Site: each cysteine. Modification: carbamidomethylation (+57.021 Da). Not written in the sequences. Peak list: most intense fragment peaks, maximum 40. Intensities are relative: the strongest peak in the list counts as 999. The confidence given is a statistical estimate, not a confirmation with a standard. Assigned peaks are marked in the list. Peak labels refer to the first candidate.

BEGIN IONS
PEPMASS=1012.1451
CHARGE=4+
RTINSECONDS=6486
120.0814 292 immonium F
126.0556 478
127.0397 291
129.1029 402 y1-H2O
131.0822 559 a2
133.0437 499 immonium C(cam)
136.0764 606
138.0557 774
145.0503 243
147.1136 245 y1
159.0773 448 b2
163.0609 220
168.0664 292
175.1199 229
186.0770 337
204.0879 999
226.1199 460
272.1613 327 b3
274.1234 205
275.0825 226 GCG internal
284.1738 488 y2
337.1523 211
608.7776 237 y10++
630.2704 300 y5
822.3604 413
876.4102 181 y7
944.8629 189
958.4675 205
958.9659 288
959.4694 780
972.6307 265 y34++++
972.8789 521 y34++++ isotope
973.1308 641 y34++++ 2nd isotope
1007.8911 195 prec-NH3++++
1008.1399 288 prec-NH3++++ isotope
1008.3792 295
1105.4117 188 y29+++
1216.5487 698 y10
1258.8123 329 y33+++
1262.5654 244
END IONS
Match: SAICNSVFDCADHSDEDGCGASGQCEPNEFVCAN[+0.9840]HK
Conf.: low
Also possible: n/a

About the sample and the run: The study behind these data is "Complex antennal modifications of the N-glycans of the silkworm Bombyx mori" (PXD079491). The sample originates from Bombyx mori. The study characterises the N-glycome and N-glycoproteome of the silkworm Bombyx mori larvae and pupae, including virus-susceptible and virus-resistant strains, and finds glucuronylated and phosphorylcholine-modified glycans. The deposited run is a HILIC-enriched tryptic glycopeptide sample used to identify which proteins carry these glycans. Conditions of this sample: extract: HILIC glycopeptide enrichment, trypsin in-solution digest. The digest was prepared with trypsin. Tandem mass spectra were obtained on Q Exactive HF by means of HCD fragmentation.